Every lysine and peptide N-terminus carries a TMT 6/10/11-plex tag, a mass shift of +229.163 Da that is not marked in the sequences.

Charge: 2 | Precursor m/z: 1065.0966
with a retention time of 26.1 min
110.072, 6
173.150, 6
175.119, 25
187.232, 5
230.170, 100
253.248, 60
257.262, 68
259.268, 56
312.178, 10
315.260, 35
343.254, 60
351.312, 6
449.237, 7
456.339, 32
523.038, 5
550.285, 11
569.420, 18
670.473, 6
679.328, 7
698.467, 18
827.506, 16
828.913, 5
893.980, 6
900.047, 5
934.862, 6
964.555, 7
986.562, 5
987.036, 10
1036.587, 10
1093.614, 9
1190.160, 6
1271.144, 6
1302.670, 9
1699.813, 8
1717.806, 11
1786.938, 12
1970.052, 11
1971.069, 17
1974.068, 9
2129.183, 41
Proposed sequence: ILLEEHEKETHHR [99%]
Monoisotopic mass: 2128.1795 Da
Error: -0.4 ppm
Explained intensity: 58%
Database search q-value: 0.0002
Measured neutral mass: 2128.179 Da
Order not fixed by the main ion series: H6-E7
Peak annotations:
H immonium 110.072
y1 175.119
cleaved tag 230.170
y2 312.178
a1 315.260
b1 343.254
y3 449.237
b2 456.339
y4 550.285
b3 569.420
a4 670.473
y5 679.328
b4 698.467
b5 827.506
y11-NH3^2 828.913
y12^2 893.980
y6 1036.587
b7 1093.614
y12 1786.938
prec 2129.183

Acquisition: The sample material stems from Lathyrus oleraceus subsp. oleraceus. Experimental condition: material: seed protein isolate. The protease here was trypsin. Measurements were performed with Q Exactive as the instrument.